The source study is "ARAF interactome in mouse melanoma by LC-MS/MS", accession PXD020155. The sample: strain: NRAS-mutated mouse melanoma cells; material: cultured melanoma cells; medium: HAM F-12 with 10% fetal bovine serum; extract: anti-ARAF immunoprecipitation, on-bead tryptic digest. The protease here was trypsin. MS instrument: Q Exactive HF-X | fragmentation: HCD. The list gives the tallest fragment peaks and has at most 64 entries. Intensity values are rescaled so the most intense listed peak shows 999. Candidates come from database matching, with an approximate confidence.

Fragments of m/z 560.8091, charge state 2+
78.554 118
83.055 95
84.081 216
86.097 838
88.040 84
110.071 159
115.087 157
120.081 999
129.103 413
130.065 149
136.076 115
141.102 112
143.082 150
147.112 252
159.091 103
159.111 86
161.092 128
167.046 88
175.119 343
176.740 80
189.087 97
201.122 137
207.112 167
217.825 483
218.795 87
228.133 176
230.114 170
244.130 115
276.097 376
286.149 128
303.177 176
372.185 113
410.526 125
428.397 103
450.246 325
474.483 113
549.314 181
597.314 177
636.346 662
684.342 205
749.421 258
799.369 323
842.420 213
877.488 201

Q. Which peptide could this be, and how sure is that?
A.
- AATGAISAVFGR (98%)

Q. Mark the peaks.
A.
ion	m/z
immonium F	120.081
immonium L/I	86.097
y(6)	636.346
y(1)	175.119
y(9)	877.488
y(5)	549.314
internal-ATG	230.114
a(2)	115.087
b(2)	143.082
internal-IS	201.122
b(3)	244.130
b(5)	372.185

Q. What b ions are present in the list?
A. b2, b3 and b5.

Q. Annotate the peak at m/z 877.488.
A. Ion y(9) is the peak at m/z 877.488: the last 9 residues (GAISAVFGR), charge 1+.

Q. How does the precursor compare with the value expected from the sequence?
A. The mass error is 0.0 ppm, as the calculated m/z is 560.8091.

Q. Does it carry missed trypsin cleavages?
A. No missed cleavages.